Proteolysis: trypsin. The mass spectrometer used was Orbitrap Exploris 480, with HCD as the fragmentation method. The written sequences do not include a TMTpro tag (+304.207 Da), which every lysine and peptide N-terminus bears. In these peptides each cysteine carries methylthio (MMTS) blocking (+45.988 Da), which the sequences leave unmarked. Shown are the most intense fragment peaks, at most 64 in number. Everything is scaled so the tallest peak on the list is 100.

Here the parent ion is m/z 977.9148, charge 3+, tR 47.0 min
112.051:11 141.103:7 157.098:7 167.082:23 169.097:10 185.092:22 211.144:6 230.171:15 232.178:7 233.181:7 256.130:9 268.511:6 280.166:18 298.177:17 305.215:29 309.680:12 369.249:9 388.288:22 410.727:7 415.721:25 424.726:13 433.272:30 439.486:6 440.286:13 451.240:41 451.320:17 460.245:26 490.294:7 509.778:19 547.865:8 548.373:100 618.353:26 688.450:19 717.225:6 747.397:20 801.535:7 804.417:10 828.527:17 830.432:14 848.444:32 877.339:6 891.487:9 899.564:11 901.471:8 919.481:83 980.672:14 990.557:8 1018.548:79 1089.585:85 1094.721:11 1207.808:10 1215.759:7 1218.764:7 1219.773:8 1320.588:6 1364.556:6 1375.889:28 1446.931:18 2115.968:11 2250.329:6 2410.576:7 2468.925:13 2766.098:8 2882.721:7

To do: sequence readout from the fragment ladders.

The precursor appears at m/z 977.9148 with charge 3+; its neutral mass is 2930.723 Da.

For the y series, read from the C-terminus and start from water plus a proton (19.018):
y1 451.320: +432.302 = K(+304.21)
y2 548.373: +97.053 = P
y3 980.672: +432.299 = K(+304.21)
y4 1094.721: +114.049 = N
y5 1207.808: +113.087 = L/I
y7 1375.889: +168.081 = perhaps A + P (order unknown)
y8 1446.931: +71.042 = A
Gap between the last y ion and the whole peptide (MH+): 1484.80 = an unread stretch

b-ion series, N-terminus onward, starting at 1.007 (a proton):
b1 433.272: +432.265 = Q with the terminal +304.21
b2 490.294: +57.022 = G
b3 618.353: +128.059 = Q
b4 747.397: +129.044 = E
b5 848.444: +101.047 = T
b6 919.481: +71.037 = A
b7 1018.548: +99.067 = V
b8 1089.585: +71.037 = A

Across the two ladders, b 1089.585 to the complement of y 1446.931: 396.22 = an unread stretch

Sequence with mass gaps: QGQETAVA{396.22}A{168.081}LNKPK. L is written for L/I.

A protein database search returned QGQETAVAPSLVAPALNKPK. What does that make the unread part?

- PSLV: calculated 396.237, observed 396.22
- PA: calculated 168.090, observed 168.081
The peptide's calculated mass is 2930.737 Da.

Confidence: 0.99
Assigned peaks:
141.103	internal-AP-CO
157.098	internal-PS-CO
167.082	internal-PS-H2O
169.097	internal-AP
185.092	internal-PS
256.130	internal-APS
280.166	internal-PSL-H2O
298.177	internal-PSL
305.215	cleaved tag
433.272	b1
451.320	y1
490.294	b2
547.865	y4++
548.373	y2
618.353	b3
688.450	y7++
747.397	b4
828.527	internal-PALNK
830.432	b5-H2O
848.444	b5
891.487	a6
901.471	b6-H2O
919.481	b6
980.672	y3
990.557	a7
1018.548	b7
1089.585	b8
1094.721	y4
1207.808	y5
1375.889	y7
1446.931	y8